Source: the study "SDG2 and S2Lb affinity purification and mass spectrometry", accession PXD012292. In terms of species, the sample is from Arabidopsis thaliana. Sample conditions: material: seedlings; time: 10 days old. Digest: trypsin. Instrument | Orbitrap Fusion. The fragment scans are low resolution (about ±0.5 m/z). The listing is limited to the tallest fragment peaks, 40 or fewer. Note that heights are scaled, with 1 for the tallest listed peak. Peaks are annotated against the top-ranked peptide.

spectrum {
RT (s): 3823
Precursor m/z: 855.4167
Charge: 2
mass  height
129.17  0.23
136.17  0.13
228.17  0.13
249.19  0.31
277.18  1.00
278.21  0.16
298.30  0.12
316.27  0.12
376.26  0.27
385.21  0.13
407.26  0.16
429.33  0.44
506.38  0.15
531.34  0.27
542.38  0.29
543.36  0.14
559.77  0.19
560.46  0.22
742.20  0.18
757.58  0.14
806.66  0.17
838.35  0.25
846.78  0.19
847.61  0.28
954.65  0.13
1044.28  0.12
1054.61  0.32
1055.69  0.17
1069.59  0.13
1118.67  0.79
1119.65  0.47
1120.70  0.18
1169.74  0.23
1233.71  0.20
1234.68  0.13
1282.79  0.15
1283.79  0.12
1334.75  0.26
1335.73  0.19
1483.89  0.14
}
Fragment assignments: 407.26: y3 +LM(ox)K, 506.38: y4 +V, 1118.67: y10, 1233.71: y11 +D, 1334.75: y12 +T, 277.18: b2 +FE, 376.26: b3 +V, 129.17: y1-H2O, 249.19: a2, 846.78: precursor-H2O++, 1119.65: y10 isotope, 1234.68: y11 isotope, 1335.73: y12 isotope
Assignment: FEVTDPASEEVVLM(ox)K
Match confidence: confident
PTMs: oxidation on M14 | Chemical formula: C75H120N16O27S | Monoisotopic mass: 1708.8230 Da | Error: -2.4 ppm | Bonds covered: 6 of 14 | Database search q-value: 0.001 | Precursor neutral mass: 1708.819 Da | Residues whose order the peaks leave open: F1-E2, P6-V11, L13-K15